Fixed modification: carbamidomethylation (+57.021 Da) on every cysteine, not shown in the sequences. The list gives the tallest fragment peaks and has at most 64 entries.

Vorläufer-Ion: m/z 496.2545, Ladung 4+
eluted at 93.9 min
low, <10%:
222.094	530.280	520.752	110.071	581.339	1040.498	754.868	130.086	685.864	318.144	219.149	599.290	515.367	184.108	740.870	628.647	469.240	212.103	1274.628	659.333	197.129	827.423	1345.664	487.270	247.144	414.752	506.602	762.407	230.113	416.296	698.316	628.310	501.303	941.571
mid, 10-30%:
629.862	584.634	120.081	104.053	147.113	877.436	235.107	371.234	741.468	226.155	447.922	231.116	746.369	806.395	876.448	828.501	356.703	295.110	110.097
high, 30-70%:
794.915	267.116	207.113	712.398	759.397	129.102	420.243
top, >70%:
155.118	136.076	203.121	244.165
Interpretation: VMYAFCRVKDPNSGLPK (very high, 99%)
Modifications: only the fixed ones; Chemical formula: C88H140N24O24S2; Theoretical neutral mass: 1980.9914 Da; Precursor error: -1.2 ppm; Intensity explained: 62%; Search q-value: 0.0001; Precursor neutral mass: 1980.989 Da
Interpreted peaks: 136.076 [imm. Y], 203.121 [a2+], 244.165 [y2+], 794.915 [y14++], 267.116 [internal MY-CO], 207.113 [internal YA-CO], 712.398 [y7+], 759.397 [y13++], 129.102 [y1-H2O+], 584.634 [y15+++], 120.081 [imm. F], 104.053 [imm. M], 147.113 [y1+], 235.107 [internal YA], 226.155 [y2-H2O+], 231.116 [b2+], 876.448 [y15++], 356.703 [y7++], 295.110 [internal MY], 530.280 [y14+++], 130.086 [y1-NH3+], 685.864 [y12++], 184.108 [internal PN-CO], 628.647 [y16+++ isotope], 469.240 [internal PNSGL], 212.103 [internal PN], 827.423 [y8+], 506.602 [y13+++], 628.310 [y16+++], 501.303 [y5+]

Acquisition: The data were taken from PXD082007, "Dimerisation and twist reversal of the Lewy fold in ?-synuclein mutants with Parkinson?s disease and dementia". The sample material stems from Homo sapiens. Experimental condition: material: brain; extract: sarkosyl-insoluble fraction; method: label-free LC-MS/MS, Q Exactive Plus. Digestion enzyme: trypsin. These are HCD spectra.